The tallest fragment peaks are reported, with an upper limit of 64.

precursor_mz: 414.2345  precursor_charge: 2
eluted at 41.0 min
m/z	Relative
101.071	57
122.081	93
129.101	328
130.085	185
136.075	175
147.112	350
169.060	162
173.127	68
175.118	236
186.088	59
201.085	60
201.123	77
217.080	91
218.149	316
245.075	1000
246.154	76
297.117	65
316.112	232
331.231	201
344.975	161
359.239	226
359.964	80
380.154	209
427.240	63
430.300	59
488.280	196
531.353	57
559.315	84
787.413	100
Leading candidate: [-17.0265]-QGQTVIAK (99%)
Modifications: cyclisation to pyroglutamate on the N-terminus
Molecular formula: C36H62N10O12
Monoisotopic mass: 826.4549 Da
Matched intensity: 41%
Backbone bonds with an ion: 6 of 7
Protein match: VWFA domain-containing protein (VC_A0171, Q9KMZ5)
Taxon: Vibrio cholerae
Observed mass: 826.454 Da
Order taken from the database: Q1-G2
Annotated peaks: 101.071: imm. Q, 129.101: y1-H2O, 130.085: y1-NH3, 147.112: y1, 169.060: b2, 201.123: y2-NH3, 218.149: y2, 297.117: b3, 331.231: y3, 380.154: b4-H2O, 430.300: y4, 531.353: y5

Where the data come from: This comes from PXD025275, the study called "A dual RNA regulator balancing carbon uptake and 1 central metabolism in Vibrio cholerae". Sample origin: Vibrio cholerae O1 biovar El Tor str. N16961. Sample conditions: material: cell lysate immunoprecipitate; genotype: wild type with SPA-tagged vcdP over-expression plasmid; treatment: anti-FLAG pull-down; medium: LB; time: mid-log phase. The digesting enzyme was trypsin. Run on Q Exactive Plus, fragmented with HCD.